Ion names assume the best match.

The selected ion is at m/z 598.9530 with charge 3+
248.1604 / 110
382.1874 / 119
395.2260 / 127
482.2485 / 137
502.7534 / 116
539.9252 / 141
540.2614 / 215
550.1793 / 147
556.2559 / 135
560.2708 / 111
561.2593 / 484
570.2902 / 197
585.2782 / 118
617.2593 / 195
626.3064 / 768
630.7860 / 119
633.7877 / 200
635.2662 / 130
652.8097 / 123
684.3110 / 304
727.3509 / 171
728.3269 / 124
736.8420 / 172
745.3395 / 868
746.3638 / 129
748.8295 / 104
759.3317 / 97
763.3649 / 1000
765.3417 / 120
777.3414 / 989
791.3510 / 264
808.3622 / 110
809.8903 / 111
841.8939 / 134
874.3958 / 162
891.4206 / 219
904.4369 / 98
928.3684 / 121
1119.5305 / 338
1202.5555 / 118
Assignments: 248.16 (y2) | 395.23 (y3) | 626.31 (y6) | 763.36 (y7) | 382.19 (y7 2+) | 891.42 (y8) | 502.75 (y9 2+) | 1119.53 (y10) | 560.27 (y10 2+) | 633.79 (y11 2+) | 684.31 (y12 2+) | 748.83 (y13 2+) | 777.34 (y14 2+) | 561.26 (y15 3+) | 791.35 (b7) | 904.44 (b8) | 585.28 (b10 2+) | 874.40 (y8-NH3) | 745.34 (y14-CH4SO 2+) | 727.35 (b7-CH4SO) | 765.34 (b14-H2O 2+)
Sequence: LKGETM(ox)DLQHGSSFTK (prob. 0.99)
Mods: oxidation on M6
Elemental formula: C76H123N21O27S
Calculated monoisotopic mass: 1793.8618 Da
Share of listed intensity explained: 72%
Bonds covered: 12 of 15
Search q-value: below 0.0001

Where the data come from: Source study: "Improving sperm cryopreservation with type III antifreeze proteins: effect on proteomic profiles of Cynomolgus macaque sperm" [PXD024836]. Recorded for this sample: organism: Macaca fascicularis; material: sperm. The enzyme used for digestion was trypsin. The spectra were recorded on timsTOF Pro.